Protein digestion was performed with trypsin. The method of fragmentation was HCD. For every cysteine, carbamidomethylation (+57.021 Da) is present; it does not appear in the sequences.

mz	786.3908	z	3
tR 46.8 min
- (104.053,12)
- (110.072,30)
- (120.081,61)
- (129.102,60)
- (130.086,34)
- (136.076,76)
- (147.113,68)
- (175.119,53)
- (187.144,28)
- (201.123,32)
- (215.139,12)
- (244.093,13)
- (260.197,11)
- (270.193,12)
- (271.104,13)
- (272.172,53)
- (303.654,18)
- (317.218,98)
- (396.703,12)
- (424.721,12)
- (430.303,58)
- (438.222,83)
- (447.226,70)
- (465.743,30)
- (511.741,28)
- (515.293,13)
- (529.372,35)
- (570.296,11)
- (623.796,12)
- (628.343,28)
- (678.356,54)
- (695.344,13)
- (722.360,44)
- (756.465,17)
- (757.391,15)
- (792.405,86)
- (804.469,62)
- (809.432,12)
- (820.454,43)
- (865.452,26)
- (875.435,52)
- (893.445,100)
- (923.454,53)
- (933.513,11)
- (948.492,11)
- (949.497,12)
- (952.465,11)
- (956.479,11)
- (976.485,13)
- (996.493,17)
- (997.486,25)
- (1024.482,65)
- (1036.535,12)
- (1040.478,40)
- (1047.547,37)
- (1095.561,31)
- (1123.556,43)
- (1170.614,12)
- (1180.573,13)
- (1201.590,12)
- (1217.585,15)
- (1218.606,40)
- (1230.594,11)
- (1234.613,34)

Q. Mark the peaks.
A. 147.11 is y1 +K | 260.20 is y2 +L | 317.22 is y3 +G | 430.30 is y4 +L | 529.37 is y5 +V | 820.45 is y8 +GSM[Oxidation] | 949.50 is y9 +E | 1234.61 is y12 +GNN | 270.19 is b2 +RL | 515.29 is b5 +TGS | 678.36 is b6 +Y | 792.41 is b7 +N | 396.70 is b7²⁺ | 893.45 is b8 +T | 447.23 is b8²⁺ | 1024.48 is b9 +M | 1123.56 is b10 +V | 1180.57 is b11 +G | 129.10 is y1-H2O | 130.09 is y1-NH3 | 756.47 is y8-CH4SO | 1170.61 is y12-CH4SO | 1217.59 is y12-NH3 | 875.44 is b8-H2O | 438.22 is b8-H2O²⁺ | 1040.48 is b20-H2O²⁺ | 865.45 is a8 | 996.49 is a9 | 1095.56 is a10 | 187.14 is internal-LT-CO | 215.14 is internal-LT | 244.09 is internal-NE | 104.05 is imm M | 136.08 is imm Y

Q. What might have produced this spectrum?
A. RLTGSYNTMVGNNEGSM[Oxidation]VLGLK - 0.90; alternatively RLTGSYNTMVGNNEGSM[Oxidation]VLGIK - 0.05
I/L variants: identical fragment masses.